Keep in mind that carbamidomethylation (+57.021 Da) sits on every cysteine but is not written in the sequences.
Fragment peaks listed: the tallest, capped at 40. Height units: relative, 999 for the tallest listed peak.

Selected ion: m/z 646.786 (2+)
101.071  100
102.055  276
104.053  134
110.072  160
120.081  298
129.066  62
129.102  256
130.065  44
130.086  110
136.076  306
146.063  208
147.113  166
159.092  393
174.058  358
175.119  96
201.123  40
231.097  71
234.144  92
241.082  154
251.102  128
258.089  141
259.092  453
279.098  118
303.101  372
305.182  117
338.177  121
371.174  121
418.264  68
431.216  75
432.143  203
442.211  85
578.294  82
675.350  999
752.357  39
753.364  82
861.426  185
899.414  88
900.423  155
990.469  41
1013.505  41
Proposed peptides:
#1 [Acetyl]-MEEWPCIASK (99%)
Molecular formula: C56H85N13O18S2
Monoisotopic mass: 1291.5577 Da
Backbone bonds with an ion: 9 of 9
Taxon: Homo sapiens
Measured neutral mass: 1291.557 Da
Residues whose order the peaks leave open: none
Matched peaks:
m/z 675.35: y6
m/z 259.09: int EE
m/z 159.09: imm. W
m/z 303.10: b2
m/z 174.06: b1
m/z 102.06: imm. E
m/z 129.10: y1-H2O
m/z 146.06: a1
m/z 432.14: b3
m/z 861.43: y7
m/z 147.11: y1
m/z 241.08: int EE-H2O
m/z 258.09: int PC
m/z 104.05: imm. M
m/z 338.18: y6(2+)
m/z 371.17: int PCI
m/z 305.18: y3
m/z 130.09: y1-NH3
m/z 234.14: y2
m/z 442.21: int PCIA
m/z 578.29: y5
m/z 431.22: y7(2+)
m/z 231.10: int EE-CO
m/z 418.26: y4
m/z 990.47: y8

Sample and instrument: The sample comes from Homo sapiens. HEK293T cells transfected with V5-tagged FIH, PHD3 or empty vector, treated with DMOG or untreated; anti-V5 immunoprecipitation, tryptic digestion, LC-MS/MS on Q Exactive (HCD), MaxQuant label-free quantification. Recorded for this sample: strain: HEK293T; medium: DMEM with 10% fetal calf serum and 2 mM glutamine; method: Q Exactive, HCD, label-free. Fragmentation = HCD.